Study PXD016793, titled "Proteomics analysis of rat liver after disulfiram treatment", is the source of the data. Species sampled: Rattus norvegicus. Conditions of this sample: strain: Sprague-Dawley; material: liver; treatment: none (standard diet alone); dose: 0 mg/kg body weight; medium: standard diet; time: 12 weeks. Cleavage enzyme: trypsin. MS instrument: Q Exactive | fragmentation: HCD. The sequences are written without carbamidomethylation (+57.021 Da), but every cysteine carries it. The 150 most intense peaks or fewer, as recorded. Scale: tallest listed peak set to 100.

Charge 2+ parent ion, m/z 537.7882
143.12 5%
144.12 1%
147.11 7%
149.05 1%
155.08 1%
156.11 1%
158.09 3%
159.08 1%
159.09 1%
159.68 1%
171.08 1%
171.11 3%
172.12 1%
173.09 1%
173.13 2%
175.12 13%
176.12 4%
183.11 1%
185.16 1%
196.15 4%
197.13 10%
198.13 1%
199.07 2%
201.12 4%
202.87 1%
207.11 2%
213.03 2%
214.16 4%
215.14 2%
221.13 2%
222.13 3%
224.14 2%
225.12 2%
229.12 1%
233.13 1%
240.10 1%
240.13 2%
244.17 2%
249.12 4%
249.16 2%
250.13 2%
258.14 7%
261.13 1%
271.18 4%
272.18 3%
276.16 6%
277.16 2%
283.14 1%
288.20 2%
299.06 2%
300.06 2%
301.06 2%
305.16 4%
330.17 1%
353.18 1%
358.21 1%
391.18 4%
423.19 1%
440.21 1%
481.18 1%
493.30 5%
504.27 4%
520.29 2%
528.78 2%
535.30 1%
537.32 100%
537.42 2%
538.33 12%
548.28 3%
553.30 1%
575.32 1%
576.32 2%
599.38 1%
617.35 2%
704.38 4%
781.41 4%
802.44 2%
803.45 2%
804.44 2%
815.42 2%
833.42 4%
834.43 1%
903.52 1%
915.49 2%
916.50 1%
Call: QLESLIDEK
Estimated confidence: confident
Modified residues: none
Molecular formula: C46H79N11O18
Theoretical neutral mass: 1073.5605 Da
Mass error: +1.3 ppm
Intensity explained: 19%
Protein match: Tyrosine aminotransferase (Tat, P04694)
Residues: 200-208
Species: Rattus norvegicus
Residues the ladder does not order: Q1-L2
Fragment annotation: 147.11 y1; 276.16 y2; 391.18 y3; 504.27 y4; 617.35 y5; 704.38 y6; 833.42 y7; 258.14 y2-H2O; 815.42 y7-H2O; 224.14 b2-H2O; 225.12 b2-NH3; 353.18 b3-H2O; 440.21 b4-H2O; 553.30 b5-H2O; 781.41 b7-H2O; 214.16 a2; 528.78 prec-H2O²⁺; 330.17 internal LES; 834.43 y7+i